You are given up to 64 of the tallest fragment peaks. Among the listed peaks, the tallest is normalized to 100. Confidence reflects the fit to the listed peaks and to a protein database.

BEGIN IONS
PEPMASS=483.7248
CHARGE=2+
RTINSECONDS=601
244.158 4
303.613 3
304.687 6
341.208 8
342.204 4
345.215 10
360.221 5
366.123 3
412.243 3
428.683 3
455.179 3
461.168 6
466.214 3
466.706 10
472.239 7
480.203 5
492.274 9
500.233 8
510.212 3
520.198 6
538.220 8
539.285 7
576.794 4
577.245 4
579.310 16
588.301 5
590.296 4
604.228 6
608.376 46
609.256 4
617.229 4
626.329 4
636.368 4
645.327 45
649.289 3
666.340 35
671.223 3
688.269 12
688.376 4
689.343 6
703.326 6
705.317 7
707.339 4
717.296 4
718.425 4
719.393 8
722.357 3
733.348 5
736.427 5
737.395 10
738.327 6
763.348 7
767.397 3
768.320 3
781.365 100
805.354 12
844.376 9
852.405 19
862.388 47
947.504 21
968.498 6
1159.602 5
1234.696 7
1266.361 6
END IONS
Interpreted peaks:
345.215 → y3
492.274 → y4
579.310 → y5
604.228 → b6-H2O
666.340 → y6
763.348 → y7-H2O
781.365 → y7
852.405 → y8
Proposed peptide: NADSSFTPK
Estimated confidence: confident
Modifications: none
Calculated monoisotopic mass: 965.4454 Da
Error: -10.7 ppm
Intensity explained: 32%
Cleavages seen: 6 of 8
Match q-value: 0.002
Species: Periconia digitata
Residues whose order the peaks leave open: T7-K9

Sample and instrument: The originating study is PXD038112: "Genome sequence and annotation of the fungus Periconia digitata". Species: Periconia digitata. Experimental condition: strain: Y3 (CNCM I-4278); material: mycelium. The enzyme used for digestion was trypsin. The data come from timsTOF Pro.